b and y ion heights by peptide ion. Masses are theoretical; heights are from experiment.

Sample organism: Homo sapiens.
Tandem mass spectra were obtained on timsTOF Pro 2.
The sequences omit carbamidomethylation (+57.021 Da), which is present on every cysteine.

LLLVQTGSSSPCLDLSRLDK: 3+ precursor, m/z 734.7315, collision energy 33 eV
227.175	30	b2
340.259	100	b3
439.328	25	b4
480.280	19	y8^2
608.821	80	y10^2
618.357	38	y5
668.434	8	b6
695.853	21	y12^2
731.441	24	y6
739.369	28	y13^2
767.880	38	y14^2
818.404	39	y15^2
846.468	24	y7
882.433	96	y16^2
931.967	36	y17^2
959.552	12	y8
988.510	37	y18^2
1216.635	12	y10
1390.699	21	y12

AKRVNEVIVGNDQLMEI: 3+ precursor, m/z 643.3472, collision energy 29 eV
261.145	78	y2
356.240	94	b3
392.185	100	y3
399.235	17	b7^2
455.777	89	b8^2
505.269	85	y4
505.311	40	b9^2
533.822	64	b10^2
569.352	9	b5
590.844	81	b11^2
648.357	77	b12^2
698.394	53	b6
712.386	82	b13^2
768.928	88	b14^2
797.463	97	b7
834.448	80	b15^2
898.970	58	b16^2
910.547	41	b8
1009.615	33	b9
1018.487	48	y9
1180.680	32	b11
1295.707	33	b12

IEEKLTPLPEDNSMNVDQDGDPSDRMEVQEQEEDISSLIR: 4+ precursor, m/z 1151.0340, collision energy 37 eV
401.287	98	y3
488.319	100	y4
531.277	84	y9^2
575.351	55	y5
595.307	75	y10^2
613.356	67	b5
659.828	58	y11^2
688.435	93	y6
714.403	66	b6
773.391	51	y13^2
799.393	59	b14^2
803.462	45	y7
811.456	22	b7
905.948	13	b16^2
924.540	64	b8
932.505	57	y8
963.462	100	b17^2
1061.547	22	y9
1085.004	77	b19^2
1131.039	90	y19^2
1171.029	89	b21^2
1217.064	59	y21^2
1274.577	77	y22^2
1396.120	57	y24^2
1445.654	47	y25^2
1446.707	67	y12
1568.196	73	y27^2
1578.211	82	b28^2
1642.240	39	b29^2

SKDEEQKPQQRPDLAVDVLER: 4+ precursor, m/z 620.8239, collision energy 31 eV
304.162	80	y2
417.246	52	y3
516.314	100	y4
631.341	9	y5
705.889	68	y12^2
730.409	38	y6
801.446	60	y7
818.444	33	y14^2
845.400	24	b7
882.492	55	y15^2
914.531	25	y8
925.474	80	b16^2
1126.610	46	y10

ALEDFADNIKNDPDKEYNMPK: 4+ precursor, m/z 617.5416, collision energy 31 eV
244.166	32	y2
375.206	31	y3
561.268	27	y9^2
618.782	48	y10^2
652.312	7	y5
675.803	34	y11^2
739.851	71	y12^2
762.330	100	b7
781.355	22	y6
796.393	31	y13^2
910.928	44	y15^2
946.446	29	y16^2
1019.981	6	y17^2
1024.477	18	y8
1121.530	34	y9
1350.599	20	y11

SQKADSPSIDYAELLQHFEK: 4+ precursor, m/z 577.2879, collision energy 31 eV
216.098	100	b2
415.230	53	b4
423.224	50	y3
530.257	92	b5
557.798	83	y9^2
560.283	42	y4
617.289	46	b6
639.330	27	y10^2
688.341	45	y5
696.843	43	y11^2
753.385	31	y12^2
801.374	55	b8
801.425	48	y6
914.458	17	b9
914.509	70	y7
1043.552	23	y8
1114.589	8	y9

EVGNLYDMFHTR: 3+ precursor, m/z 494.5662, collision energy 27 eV
229.118	18	b2
276.167	13	y2
280.651	27	y4^2
346.171	34	y5^2
400.183	31	b4
403.684	22	y6^2
413.226	22	y3
485.216	19	y7^2
541.758	20	y8^2
560.294	100	y4
598.779	20	y9^2
627.290	27	y10^2
676.330	22	b6
691.334	38	y5
806.361	49	y6
969.425	26	y7
1082.509	15	y8

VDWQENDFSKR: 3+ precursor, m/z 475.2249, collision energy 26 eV
390.246	23	y3
512.246	100	y8^2
537.314	50	y4
605.286	81	y9^2
662.799	96	y10^2
766.384	78	y6
895.427	8	y7
1023.485	64	y8

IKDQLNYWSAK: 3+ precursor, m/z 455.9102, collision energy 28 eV
218.150	25	y2
305.182	51	y3
357.213	45	b3
485.272	43	b4
491.261	91	y4
610.309	32	b10^2
626.820	27	y10^2
654.325	100	y5
712.399	38	b6
768.367	28	y6
881.452	23	y7
1124.537	30	y9